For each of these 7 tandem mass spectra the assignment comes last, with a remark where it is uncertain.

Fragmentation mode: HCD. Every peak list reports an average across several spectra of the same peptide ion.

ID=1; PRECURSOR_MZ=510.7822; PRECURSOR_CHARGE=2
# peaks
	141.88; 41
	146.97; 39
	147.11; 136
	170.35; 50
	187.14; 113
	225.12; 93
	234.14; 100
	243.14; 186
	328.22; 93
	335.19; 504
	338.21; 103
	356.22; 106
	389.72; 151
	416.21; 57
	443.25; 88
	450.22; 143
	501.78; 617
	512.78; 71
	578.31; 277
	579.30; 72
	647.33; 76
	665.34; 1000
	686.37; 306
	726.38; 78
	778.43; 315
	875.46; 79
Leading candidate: L[+27.9949]TISKDTSK
How sure: very high, 99%
Not ruled out: none found
Peaks accounted for: [(665.34, "y_6+"), (501.78, "prec-H2O++"), (335.19, "y_3+"), (778.43, "y_7+"), (686.37, "b_6+"), (578.31, "y_5+"), (243.14, "b_2+"), (389.72, "y_7++"), (450.22, "y_4+"), (147.11, "y_1+"), (356.22, "b_3+"), (338.21, "b_3-H2O+"), (234.14, "y_2+"), (225.12, "b_2-H2O+"), (328.22, "a_3+"), (443.25, "b_4+"), (647.33, "y_6-H2O+")]

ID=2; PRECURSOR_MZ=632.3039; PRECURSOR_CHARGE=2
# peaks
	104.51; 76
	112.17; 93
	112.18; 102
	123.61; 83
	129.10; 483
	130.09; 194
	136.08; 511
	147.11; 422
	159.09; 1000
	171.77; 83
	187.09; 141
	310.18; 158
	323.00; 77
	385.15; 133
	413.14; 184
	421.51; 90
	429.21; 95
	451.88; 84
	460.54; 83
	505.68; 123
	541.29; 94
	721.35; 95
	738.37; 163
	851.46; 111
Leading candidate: Q[-17.0265]DWLNGKEYK
How sure: high, 90%
Not ruled out: none found
Peaks accounted for: [(159.09, "W immonium"), (136.08, "Y immonium"), (129.10, "y_1-H2O+"), (147.11, "y_1+"), (130.09, "y_1-NH3+"), (413.14, "b_3+"), (738.37, "y_6+"), (310.18, "y_2+"), (385.15, "a_3+"), (851.46, "y_7+"), (429.21, "int(NGKE)"), (721.35, "y_6-NH3+")]

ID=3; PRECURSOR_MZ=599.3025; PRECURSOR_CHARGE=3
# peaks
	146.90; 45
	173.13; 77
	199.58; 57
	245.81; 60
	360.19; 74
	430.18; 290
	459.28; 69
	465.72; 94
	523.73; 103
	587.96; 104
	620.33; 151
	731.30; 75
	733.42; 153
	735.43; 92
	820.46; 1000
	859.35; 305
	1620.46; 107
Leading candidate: EEMTK[+15.9949]NQVSLTC[+57.0215]LVK
How sure: low, 60%
Not ruled out: none found
Peaks accounted for: [(820.46, "y_7+"), (859.35, "b_7-H2O+"), (430.18, "b_7-H2O++"), (733.42, "y_6+"), (620.33, "y_5+"), (523.73, "b_9-NH3++"), (731.30, "b_6-H2O+"), (360.19, "int(TK[+15.9949]N)")]

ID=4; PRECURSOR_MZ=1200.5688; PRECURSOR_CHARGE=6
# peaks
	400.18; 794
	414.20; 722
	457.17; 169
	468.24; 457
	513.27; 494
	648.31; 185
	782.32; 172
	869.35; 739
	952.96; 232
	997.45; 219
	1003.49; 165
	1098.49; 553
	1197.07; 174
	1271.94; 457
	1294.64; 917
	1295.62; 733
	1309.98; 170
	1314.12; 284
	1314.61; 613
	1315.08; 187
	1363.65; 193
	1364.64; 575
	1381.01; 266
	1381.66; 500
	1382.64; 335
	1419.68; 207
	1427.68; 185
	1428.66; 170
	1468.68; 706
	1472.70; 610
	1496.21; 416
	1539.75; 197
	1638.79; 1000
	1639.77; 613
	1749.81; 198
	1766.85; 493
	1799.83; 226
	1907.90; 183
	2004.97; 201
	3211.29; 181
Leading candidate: VDNALQSGNSQESVTEQDSKDSTYSLSSTLTLSKADYEKHKVYAC[+57.0215]EVTHQGLSSPVTKSFNRGEC[+57.0215]
How sure: high, 90%
Not ruled out: none found
Peaks accounted for: [(1638.79, "y_15+"), (1294.64, "y_11+"), (400.18, "b_4+"), (869.35, "y_7+"), (414.20, "int(DNAL)"), (1468.68, "y_13+"), (1314.61, "y_23++ M+1"), (1639.77, "y_15+ M+1"), (1364.64, "y_12-NH3+"), (1098.49, "y_9+"), (1381.66, "y_12+"), (513.27, "b_5+"), (1766.85, "y_16+"), (1496.21, "y_26++"), (1382.64, "y_12+ M+1"), (1314.12, "y_23++"), (997.45, "y_8+"), (2004.97, "y_18+"), (1749.81, "y_16-NH3+"), (1363.65, "y_24++"), (1427.68, "y_25++"), (1197.07, "y_21++"), (782.32, "y_6+")]

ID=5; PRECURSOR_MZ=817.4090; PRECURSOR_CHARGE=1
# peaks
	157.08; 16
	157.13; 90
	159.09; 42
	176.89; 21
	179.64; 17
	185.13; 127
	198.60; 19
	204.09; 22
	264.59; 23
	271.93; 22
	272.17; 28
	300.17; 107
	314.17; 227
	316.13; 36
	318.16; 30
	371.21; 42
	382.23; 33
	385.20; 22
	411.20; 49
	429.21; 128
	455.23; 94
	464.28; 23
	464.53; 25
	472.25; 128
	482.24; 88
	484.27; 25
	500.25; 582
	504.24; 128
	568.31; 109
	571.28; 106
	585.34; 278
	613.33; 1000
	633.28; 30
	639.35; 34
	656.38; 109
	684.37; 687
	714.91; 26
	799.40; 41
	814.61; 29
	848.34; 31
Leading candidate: ALEWLAD
How sure: very high, 99%
Not ruled out: none found
Peaks accounted for: [(613.33, "b_5+"), (684.37, "b_6+"), (500.25, "b_4+"), (585.34, "a_5+"), (314.17, "b_3+"), (472.25, "a_4+"), (429.21, "int(LEW)"), (504.24, "y_4+"), (185.13, "b_2+"), (656.38, "a_6+"), (300.17, "int(WL)"), (157.13, "a_2+"), (482.24, "b_4-H2O+"), (411.20, "int(LEW-H2O)"), (159.09, "W immonium"), (371.21, "int(WLA)"), (799.40, "prec-H2O+"), (316.13, "int(EW)"), (318.16, "y_3+"), (633.28, "y_5+"), (272.17, "int(WL-CO)")]

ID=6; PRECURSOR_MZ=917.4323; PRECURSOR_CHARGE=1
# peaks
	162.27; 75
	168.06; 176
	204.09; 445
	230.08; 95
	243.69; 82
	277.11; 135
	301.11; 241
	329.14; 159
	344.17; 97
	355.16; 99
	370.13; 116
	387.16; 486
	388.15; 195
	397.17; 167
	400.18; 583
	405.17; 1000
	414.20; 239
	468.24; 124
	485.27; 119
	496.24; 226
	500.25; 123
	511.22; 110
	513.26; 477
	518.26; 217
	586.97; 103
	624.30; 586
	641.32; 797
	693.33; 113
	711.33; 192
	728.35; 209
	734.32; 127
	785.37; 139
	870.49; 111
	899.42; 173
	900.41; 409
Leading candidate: VDNALQSGN
How sure: very high, 99%
Not ruled out: none found
Peaks accounted for: [(405.17, "y_4+"), (641.32, "b_6+"), (624.30, "b_6-NH3+"), (400.18, "b_4+"), (387.16, "y_4-H2O+"), (513.26, "b_5+"), (900.41, "prec-NH3+"), (301.11, "int(DNA)"), (414.20, "int(DNAL)"), (496.24, "b_5-NH3+"), (518.26, "y_5+"), (728.35, "b_7+"), (388.15, "y_4-NH3+"), (711.33, "b_7-NH3+"), (899.42, "prec-H2O+"), (329.14, "b_3+"), (785.37, "b_8+"), (277.11, "y_3+"), (500.25, "y_5-H2O+"), (485.27, "a_5+"), (230.08, "int(DN)")]

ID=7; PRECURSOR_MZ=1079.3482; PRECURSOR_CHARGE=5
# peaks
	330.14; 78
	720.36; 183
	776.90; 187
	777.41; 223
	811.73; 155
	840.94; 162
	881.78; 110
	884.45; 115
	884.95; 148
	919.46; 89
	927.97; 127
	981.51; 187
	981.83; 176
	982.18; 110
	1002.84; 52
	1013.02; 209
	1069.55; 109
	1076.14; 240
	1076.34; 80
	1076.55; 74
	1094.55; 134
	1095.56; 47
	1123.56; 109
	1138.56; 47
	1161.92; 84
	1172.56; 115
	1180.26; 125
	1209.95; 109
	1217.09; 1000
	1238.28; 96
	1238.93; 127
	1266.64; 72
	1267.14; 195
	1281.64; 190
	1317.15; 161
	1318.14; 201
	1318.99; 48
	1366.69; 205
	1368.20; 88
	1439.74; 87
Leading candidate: NSGALTSGVHTFPAVLQSSGLYSLSSVVTVPSSSLGTQTYIC[+57.0215]NVNHKPSNTK
How sure: high, 90%
Not ruled out: none found
Peaks accounted for: [(1217.09, "y_22++"), (777.41, "b_16++ M+1"), (1013.02, "b_21++"), (1366.69, "y_25++"), (1267.14, "y_23++ M+1"), (1281.64, "b_26++"), (776.90, "b_16++"), (720.36, "b_15++"), (840.94, "b_17++"), (1317.15, "y_24++"), (811.73, "y_22+++"), (884.95, "b_18++ M+1"), (1094.55, "b_22++"), (927.97, "b_19++"), (1180.26, "y_33+++"), (1172.56, "b_12+"), (884.45, "b_18++"), (1123.56, "y_31+++"), (1238.28, "y_35+++"), (919.46, "b_19-NH3++"), (1439.74, "b_15+"), (330.14, "b_4+"), (1266.64, "y_23++")]